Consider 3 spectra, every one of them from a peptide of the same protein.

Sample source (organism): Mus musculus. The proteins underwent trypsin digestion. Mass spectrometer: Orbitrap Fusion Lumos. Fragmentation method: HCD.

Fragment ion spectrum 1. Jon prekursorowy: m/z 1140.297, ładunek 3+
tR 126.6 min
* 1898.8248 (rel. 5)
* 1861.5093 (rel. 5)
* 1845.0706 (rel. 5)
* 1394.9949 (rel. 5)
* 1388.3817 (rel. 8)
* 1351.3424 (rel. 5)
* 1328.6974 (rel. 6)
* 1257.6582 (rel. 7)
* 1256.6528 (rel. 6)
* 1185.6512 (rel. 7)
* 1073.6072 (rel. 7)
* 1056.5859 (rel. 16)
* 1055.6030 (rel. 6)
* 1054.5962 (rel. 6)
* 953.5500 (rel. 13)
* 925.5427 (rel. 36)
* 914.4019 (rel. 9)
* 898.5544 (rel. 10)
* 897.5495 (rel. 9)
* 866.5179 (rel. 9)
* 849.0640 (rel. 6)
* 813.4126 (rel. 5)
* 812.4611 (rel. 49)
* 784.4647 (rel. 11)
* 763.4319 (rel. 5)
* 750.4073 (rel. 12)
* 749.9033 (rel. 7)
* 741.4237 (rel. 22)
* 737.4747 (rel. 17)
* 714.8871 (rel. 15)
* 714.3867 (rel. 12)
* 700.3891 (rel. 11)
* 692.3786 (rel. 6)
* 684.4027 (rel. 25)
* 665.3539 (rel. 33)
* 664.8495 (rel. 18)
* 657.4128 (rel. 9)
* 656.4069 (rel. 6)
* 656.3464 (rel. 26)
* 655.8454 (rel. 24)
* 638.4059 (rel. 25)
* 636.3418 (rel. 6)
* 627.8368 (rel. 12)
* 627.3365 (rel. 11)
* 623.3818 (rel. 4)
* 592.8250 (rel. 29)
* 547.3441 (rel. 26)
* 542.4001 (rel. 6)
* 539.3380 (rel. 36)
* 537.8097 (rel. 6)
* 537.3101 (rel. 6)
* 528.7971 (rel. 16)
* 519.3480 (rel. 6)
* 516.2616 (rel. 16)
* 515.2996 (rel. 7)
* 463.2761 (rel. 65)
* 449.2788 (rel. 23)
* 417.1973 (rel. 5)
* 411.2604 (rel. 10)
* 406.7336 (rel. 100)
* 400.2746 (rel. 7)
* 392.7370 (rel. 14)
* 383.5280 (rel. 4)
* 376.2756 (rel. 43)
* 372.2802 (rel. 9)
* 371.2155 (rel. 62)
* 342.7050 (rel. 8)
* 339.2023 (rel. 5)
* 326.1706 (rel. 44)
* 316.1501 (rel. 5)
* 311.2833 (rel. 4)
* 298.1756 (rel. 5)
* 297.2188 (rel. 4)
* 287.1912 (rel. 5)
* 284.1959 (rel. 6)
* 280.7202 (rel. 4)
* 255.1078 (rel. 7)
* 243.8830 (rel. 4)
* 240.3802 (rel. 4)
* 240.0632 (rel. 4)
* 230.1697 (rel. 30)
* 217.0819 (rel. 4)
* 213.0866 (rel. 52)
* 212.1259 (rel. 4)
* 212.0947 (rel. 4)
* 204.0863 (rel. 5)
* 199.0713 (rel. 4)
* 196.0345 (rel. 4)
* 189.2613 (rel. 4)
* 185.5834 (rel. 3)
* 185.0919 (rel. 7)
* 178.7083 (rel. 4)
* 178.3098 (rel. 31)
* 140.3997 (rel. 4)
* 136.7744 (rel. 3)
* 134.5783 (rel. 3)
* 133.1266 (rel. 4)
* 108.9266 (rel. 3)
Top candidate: [+229.1629]-GLFHGAIMQSGVALLPDLISDTSEVVYK[+229.1629]
Estimated probability: 99%
Marked peaks:
376.2756: y1
539.3380: y2
638.4059: y3
737.4747: y4
866.5179: y5
953.5500: y6
1054.5962: y7
1256.6528: y9
287.1912: b1
400.2746: b2
547.3441: b3
684.4027: b4
342.7050: b4^2+
741.4237: b5
371.2155: b5^2+
812.4611: b6
406.7336: b6^2+
925.5427: b7
463.2761: b7^2+
1056.5859: b8
528.7971: b8^2+
592.8250: b9^2+
636.3418: b10^2+
1328.6974: b11
664.8495: b11^2+
714.3867: b12^2+
749.9033: b13^2+
627.3365: b10-18^2+
655.8454: b11-18^2+
1073.6072: b19-17^2+
372.2802: a2
519.3480: a3
656.4069: a4
784.4647: a6
897.5495: a7
185.0919: PD-28 internal
199.0713: DT-18 internal
213.0866: PD internal
217.0819: DT internal
284.1959: VAL internal
316.1501: ISD internal
326.1706: LPD internal
417.1973: ISDT internal
230.1697: cleaved tag
627.8368: b10-18^2+ iso1
656.3464: b11-18^2+ iso1
714.8871: b12^2+ iso1
750.4073: b13^2+ iso1
898.5544: a7 iso1
1055.6030: y7 iso1
1257.6582: y9 iso1

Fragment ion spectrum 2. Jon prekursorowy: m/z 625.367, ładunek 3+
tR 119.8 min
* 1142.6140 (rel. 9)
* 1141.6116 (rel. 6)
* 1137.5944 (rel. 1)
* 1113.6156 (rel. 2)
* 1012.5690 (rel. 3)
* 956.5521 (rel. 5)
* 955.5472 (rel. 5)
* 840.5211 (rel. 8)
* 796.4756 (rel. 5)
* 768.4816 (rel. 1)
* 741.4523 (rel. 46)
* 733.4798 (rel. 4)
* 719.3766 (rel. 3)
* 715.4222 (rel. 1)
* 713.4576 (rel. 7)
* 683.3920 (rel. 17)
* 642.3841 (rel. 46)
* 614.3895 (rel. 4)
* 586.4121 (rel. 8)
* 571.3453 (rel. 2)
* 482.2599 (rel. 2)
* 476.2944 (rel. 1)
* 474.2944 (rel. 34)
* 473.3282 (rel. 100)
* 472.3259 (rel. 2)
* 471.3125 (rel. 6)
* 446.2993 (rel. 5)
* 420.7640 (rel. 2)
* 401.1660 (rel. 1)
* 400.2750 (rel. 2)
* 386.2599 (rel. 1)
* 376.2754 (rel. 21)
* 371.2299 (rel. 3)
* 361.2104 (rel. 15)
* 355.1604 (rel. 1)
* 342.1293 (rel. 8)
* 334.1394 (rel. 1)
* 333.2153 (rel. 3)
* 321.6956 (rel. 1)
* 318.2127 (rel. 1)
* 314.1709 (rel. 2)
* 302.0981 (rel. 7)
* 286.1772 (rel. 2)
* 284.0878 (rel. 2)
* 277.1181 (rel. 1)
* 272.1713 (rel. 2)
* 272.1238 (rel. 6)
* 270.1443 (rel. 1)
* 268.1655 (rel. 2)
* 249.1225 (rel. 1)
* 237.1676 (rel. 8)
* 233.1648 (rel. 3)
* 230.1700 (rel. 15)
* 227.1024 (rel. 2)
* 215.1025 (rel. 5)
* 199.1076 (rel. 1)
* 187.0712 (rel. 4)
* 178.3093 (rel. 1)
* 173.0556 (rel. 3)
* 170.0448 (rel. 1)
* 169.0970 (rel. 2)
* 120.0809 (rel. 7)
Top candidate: [+229.1629]-MIPAVVDGEFLPK[+229.1629]
Estimated probability: 99%
Marked peaks:
376.2754: y1
473.3282: y2
237.1676: y2^2+
586.4121: y3
733.4798: y4
361.2104: b1
474.2944: b2
571.3453: b3
642.3841: b4
741.4523: b5
840.5211: b6
955.5472: b7
1012.5690: b8
1141.6116: b9
333.2153: a1
446.2993: a2
614.3895: a4
713.4576: a5
1113.6156: a9
169.0970: PA internal
173.0556: DG internal
187.0712: GE internal
215.1025: VD internal
249.1225: EF-28 internal
268.1655: PAV internal
272.1238: VDG internal
277.1181: EF internal
284.0878: DGE-18 internal
302.0981: DGE internal
314.1709: VVD internal
334.1394: GEF internal
401.1660: VDGE internal
482.2599: PAVVD internal
120.0809: imm. F
230.1700: cleaved tag
956.5521: b7 iso1

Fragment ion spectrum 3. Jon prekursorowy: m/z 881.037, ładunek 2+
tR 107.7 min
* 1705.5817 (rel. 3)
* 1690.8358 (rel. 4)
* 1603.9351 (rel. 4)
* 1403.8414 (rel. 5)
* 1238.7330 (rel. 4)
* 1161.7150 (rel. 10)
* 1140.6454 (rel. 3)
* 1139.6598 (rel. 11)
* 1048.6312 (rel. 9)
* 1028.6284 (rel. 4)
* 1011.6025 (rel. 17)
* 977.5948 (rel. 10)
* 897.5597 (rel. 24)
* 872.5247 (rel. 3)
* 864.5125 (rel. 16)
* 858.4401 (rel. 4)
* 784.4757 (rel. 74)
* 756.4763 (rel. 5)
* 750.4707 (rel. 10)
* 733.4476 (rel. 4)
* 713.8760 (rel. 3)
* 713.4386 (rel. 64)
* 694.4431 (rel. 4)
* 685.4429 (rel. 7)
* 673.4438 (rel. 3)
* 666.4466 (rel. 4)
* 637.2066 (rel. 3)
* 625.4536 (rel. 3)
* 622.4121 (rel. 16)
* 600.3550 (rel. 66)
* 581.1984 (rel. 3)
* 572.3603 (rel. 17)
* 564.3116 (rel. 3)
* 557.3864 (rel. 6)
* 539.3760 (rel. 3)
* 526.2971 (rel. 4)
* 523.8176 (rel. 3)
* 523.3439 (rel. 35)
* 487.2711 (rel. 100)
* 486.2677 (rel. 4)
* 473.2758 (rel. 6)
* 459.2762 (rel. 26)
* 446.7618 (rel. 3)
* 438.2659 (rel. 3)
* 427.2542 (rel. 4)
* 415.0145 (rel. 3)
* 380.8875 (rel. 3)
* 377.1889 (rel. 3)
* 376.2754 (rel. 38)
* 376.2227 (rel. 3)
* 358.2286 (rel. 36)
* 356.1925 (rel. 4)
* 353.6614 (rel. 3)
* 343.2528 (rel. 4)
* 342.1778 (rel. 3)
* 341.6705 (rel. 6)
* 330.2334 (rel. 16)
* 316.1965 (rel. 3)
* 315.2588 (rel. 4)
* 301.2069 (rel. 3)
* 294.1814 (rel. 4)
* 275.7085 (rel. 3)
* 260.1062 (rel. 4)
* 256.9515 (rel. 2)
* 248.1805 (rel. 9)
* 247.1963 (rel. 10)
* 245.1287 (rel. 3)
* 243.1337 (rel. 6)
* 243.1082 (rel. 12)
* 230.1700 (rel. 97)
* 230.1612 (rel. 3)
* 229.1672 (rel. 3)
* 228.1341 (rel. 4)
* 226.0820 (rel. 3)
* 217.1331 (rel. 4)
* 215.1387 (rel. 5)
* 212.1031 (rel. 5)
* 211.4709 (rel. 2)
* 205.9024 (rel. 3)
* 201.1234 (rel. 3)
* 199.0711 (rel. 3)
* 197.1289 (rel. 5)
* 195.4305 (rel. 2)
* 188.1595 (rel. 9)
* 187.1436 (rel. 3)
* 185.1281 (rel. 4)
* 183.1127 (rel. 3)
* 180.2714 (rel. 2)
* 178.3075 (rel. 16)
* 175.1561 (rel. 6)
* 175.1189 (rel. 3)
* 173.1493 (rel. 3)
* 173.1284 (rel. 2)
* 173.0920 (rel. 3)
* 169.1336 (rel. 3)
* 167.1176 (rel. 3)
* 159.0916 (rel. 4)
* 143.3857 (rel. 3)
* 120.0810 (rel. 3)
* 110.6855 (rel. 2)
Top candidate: [+229.1629]-QEILAINQVFK[+229.1629]
Estimated probability: 99%
Marked peaks:
376.2754: y1
523.3439: y2
622.4121: y3
750.4707: y4
864.5125: y5
977.5948: y6
1048.6312: y7
1161.7150: y8
1403.8414: y10
358.2286: b1
487.2711: b2
600.3550: b3
713.4386: b4
784.4757: b5
897.5597: b6
1011.6025: b7
1139.6598: b8
1238.7330: b9
733.4476: y4-17
330.2334: a1
459.2762: a2
572.3603: a3
685.4429: a4
756.4763: a5
872.5247: p-17^2+
185.1281: LA internal
215.1387: EI-28 internal
228.1341: IN internal
243.1082: NQ internal
243.1337: EI internal
342.1778: NQV internal
356.1925: INQ internal
427.2542: EILA internal
120.0810: imm. F
230.1700: cleaved tag

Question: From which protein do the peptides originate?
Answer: Pyrethroid hydrolase Ces2a (Ces2a, Q8QZR3).

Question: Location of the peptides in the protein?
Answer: GLFHGAIMQSGVALLPDLISDTSEVVYK (244-271), QEILAINQVFK (297-307), MIPAVVDGEFLPK (308-320).

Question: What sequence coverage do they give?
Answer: Residue count: 52 covered of 558 total (9%).